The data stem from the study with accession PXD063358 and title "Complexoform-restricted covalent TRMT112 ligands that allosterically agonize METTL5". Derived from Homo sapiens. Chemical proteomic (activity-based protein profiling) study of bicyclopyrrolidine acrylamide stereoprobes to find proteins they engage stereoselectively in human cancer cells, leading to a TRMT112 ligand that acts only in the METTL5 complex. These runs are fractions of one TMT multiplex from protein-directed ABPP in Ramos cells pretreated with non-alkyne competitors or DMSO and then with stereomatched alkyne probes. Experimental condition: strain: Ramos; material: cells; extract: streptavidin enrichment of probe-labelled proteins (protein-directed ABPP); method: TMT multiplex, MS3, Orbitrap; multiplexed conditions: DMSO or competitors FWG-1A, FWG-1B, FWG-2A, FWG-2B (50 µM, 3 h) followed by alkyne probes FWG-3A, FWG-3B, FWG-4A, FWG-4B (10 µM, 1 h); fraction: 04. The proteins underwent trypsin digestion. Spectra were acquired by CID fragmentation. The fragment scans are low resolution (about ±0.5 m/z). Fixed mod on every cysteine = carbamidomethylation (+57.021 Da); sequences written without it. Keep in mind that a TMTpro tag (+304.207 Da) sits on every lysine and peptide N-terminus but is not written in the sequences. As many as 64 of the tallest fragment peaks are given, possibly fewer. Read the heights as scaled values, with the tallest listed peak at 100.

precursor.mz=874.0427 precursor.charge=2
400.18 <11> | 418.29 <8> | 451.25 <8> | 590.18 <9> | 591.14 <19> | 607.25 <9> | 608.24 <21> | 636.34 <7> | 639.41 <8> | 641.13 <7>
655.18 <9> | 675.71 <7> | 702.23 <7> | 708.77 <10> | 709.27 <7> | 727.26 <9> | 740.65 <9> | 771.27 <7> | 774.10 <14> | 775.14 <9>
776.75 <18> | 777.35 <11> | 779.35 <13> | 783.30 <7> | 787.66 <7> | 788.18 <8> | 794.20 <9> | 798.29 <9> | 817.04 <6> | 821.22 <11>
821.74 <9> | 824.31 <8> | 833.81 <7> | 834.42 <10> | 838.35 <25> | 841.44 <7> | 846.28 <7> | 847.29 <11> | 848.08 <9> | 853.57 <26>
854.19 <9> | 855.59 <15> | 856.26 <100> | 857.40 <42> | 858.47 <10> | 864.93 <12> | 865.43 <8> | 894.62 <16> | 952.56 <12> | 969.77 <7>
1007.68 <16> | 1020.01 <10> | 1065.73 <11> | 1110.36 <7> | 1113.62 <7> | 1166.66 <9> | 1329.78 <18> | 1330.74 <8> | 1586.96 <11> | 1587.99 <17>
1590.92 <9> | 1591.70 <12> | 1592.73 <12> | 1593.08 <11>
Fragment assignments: 400.18 [y3], 853.57 [y7], 952.56 [y8], 1065.73 [y9], 1166.66 [y10], 1329.78 [y11], 418.29 [b1], 894.62 [b5], 1007.68 [b6], 864.93 [precursor-H2O++], 1330.74 [y11 13C]
Suggested sequence: LYTLVLVLQPQR
Confidence in the match: confident, 99%
Modifications: only the fixed ones
Precursor mass error: -1.1 ppm
Backbone bonds with an ion: 7 of 11
Order not fixed by the main ion series: V7-Q9, P10-R12